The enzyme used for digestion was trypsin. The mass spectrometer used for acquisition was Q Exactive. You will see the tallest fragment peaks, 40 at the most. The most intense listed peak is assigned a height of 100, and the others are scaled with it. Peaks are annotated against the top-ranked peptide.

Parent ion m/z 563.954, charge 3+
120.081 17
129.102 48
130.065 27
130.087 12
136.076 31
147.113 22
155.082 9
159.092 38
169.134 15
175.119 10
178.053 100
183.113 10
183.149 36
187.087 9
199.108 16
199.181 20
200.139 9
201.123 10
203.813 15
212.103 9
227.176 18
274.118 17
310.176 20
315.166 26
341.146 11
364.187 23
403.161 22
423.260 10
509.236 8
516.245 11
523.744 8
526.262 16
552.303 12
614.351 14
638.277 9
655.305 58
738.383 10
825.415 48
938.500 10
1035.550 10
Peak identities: 147.113: y1; 310.176: y2; 423.260: y3; 552.303: y4; 738.383: y5; 825.415: y6; 938.500: y7; 1035.550: y8; 200.139: b2; 315.166: b3; 526.262: b5; 655.305: b6; 129.102: y1-18; 130.087: y1-17; 183.113: b2-17; 509.236: b5-17; 638.277: b6-17; 201.123: int. IS; 212.103: int. PN; 274.118: int. SW; 341.146: int. PNE; 403.161: int. SWE; 516.245: int. ISWE; 136.076: Y immonium; 159.092: W immonium
First choice: KADPNEPISWELYK
Confidence: very high, 99%
Modified residues: none | Chemical formula: C78H116N18O24 | Monoisotopic mass: 1688.8410 Da | Intensity explained: 59% | Measured neutral mass: 1688.840 Da | Residues the ladder does not order: K1-A2, P4-N5